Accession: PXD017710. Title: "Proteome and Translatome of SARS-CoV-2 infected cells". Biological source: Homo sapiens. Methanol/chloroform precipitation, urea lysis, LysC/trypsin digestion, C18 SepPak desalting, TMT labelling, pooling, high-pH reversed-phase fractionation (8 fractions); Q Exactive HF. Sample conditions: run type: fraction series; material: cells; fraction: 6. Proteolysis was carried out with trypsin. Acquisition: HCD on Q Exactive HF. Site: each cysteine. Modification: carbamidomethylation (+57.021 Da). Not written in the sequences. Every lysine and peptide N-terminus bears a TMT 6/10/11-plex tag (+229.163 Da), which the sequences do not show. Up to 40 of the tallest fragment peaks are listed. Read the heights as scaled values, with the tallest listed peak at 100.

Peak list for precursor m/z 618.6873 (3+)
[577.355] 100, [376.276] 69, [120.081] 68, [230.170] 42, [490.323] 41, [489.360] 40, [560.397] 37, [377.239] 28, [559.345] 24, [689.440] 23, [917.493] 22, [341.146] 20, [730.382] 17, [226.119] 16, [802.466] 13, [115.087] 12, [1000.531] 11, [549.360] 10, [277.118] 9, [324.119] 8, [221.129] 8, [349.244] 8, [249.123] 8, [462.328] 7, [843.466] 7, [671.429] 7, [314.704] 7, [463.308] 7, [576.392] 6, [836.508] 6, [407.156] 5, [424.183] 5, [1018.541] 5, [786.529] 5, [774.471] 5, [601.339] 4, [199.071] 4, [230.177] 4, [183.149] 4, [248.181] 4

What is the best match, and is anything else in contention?
FLSPQDTFEALK, 0.99

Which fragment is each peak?
immonium F at 120.081; internal TF-CO at 221.129; internal PQ at 226.119; cleaved tag at 230.170; internal TF at 249.123; internal FE at 277.118; internal PQD at 341.146; a1 at 349.244; y1 at 376.276; b1 at 377.239; a2 at 462.328; y2 at 489.360; b2 at 490.323; a3 at 549.360; b3-H2O at 559.345; y3 at 560.397; b3 at 577.355; y4-H2O at 671.429; y4 at 689.440; a5 at 774.471; b5 at 802.466; y5 at 836.508; b6 at 917.493; b7-H2O at 1000.531; b7 at 1018.541

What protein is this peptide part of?
RNA-binding protein 12 (RBM12, Q9NTZ6), residues 350 to 361.